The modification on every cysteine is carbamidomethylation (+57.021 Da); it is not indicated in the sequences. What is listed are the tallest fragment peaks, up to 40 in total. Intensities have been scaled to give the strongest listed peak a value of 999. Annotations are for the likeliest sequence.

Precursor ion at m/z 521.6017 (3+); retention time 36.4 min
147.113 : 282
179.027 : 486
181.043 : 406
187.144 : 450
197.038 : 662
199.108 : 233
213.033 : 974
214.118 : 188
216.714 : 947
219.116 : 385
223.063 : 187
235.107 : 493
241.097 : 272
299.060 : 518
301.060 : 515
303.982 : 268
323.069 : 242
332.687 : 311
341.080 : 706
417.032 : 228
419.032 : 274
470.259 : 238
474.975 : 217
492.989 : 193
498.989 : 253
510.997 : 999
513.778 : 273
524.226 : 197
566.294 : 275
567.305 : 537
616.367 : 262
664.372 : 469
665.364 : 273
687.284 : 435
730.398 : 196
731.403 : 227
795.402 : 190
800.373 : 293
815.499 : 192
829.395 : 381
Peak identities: 567.31 = y5, 664.37 = y6, 687.28 = b6, 332.69 = y6²⁺, 800.37 = b7, 147.11 = y1, 470.26 = y4, 524.23 = b5
What it could be:
#1 HSQNGYIVPPPPEK - 99%
Theoretical neutral mass: 1561.7889 Da; Error: -3.6 ppm; Matched intensity: 18%; Cleavages seen: 7 of 13; Taxon: Danio rerio; Residues whose order the peaks leave open: H1-G5, P11-E13

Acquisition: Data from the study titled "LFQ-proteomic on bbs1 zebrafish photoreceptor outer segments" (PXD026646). The analysed material came from Danio rerio. Recorded for this sample: material: photoreceptor outer segments (retina); genotype: bbs1 knockout; time: adult, 5 months; extract: sucrose gradient enriched outer segments. The proteins had been digested by trypsin. Note that the data were acquired on Q Exactive HF with HCD fragmentation.